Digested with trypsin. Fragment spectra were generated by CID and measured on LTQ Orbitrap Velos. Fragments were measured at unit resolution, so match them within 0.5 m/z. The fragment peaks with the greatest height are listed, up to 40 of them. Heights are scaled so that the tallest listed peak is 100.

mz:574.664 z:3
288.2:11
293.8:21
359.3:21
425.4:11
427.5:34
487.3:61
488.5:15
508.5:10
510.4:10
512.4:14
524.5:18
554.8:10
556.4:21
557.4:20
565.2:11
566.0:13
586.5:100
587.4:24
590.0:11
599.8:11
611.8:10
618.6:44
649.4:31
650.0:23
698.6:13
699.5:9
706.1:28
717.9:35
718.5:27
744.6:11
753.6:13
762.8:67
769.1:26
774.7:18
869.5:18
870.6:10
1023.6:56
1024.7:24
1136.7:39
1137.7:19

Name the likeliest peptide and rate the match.
VVLIVDDDPGIVQALR
P(correct): 99%

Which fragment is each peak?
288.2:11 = y2
293.8:21 = y5^2
359.3:21 = y3
425.4:11 = b4
427.5:34 = y8^2
487.3:61 = y4
488.5:15 = y4 M+1
508.5:10 = unassigned
510.4:10 = unassigned
512.4:14 = b10^2
524.5:18 = b5
554.8:10 = unassigned
556.4:21 = unassigned
557.4:20 = unassigned
565.2:11 = unassigned
566.0:13 = unassigned
586.5:100 = y5
587.4:24 = y5 M+1
590.0:11 = unassigned
599.8:11 = y11^2
611.8:10 = unassigned
618.6:44 = b12^2
649.4:31 = y12^2
650.0:23 = unassigned
698.6:13 = unassigned
699.5:9 = y6
706.1:28 = y13^2
717.9:35 = b14^2
718.5:27 = unassigned
744.6:11 = unassigned
753.6:13 = y14-18^2
762.8:67 = y14^2
769.1:26 = unassigned
774.7:18 = b15^2
869.5:18 = b8
870.6:10 = b8 M+1
1023.6:56 = b10
1024.7:24 = b10 M+1
1136.7:39 = b11
1137.7:19 = b11 M+1

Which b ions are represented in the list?
b4, b5, b8, b10, b11, b12, b14 and b15.

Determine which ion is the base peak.
m/z 586.5 is labelled y5, which refers to the last 5 residues (VQALR), charge 1+.